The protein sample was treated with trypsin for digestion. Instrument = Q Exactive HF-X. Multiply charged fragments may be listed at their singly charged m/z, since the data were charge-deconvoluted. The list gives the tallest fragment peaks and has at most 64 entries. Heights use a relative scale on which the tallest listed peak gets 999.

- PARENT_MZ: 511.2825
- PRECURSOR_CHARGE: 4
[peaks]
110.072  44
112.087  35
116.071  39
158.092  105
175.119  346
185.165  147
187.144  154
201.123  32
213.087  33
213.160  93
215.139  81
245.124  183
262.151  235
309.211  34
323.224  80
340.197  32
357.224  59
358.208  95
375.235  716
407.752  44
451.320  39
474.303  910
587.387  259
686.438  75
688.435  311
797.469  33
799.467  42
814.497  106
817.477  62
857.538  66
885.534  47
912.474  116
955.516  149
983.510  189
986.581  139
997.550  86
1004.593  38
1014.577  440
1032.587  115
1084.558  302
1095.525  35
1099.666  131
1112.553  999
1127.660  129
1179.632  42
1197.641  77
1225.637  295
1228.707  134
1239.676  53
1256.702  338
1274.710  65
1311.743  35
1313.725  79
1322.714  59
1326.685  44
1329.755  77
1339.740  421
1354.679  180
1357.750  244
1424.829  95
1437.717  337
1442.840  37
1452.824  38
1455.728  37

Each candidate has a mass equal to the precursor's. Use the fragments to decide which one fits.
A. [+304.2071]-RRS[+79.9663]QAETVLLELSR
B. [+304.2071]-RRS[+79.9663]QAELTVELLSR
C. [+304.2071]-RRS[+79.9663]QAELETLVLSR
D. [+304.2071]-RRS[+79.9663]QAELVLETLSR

C ([+304.2071]-RRS[+79.9663]QAELETLVLSR). Ion matches (b and y): 7 for A, 10 for B, 14 for C and 9 for D.

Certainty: very strong
Ions assigned:
y1	175.119
y2	262.151
y3	375.235
y4	474.303
y5	587.387
y6	688.435
y7	817.477
b2^2	309.211
b4	912.474
b5	983.510
b6	1112.553
b7	1225.637
b8	1354.679
b9	1455.728
y1-17	158.092
y2-17	245.124
y3-18	357.224
y3-17	358.208
y7-18	799.467
b3-98	686.438
b4-98	814.497
b4-98^2	407.752
b5-98	885.534
b6-98	1014.577
b6-17	1095.525
b7-98	1127.660
b8-98	1256.702
b9-98	1357.750
b9-18	1437.717
a5	955.516
a6	1084.558
a7	1197.641
a8	1326.685
internal-LV-28	185.165
internal-TL-28	187.144
internal-LS	201.123
internal-LV	213.160
internal-TL	215.139
imm. R-17	112.087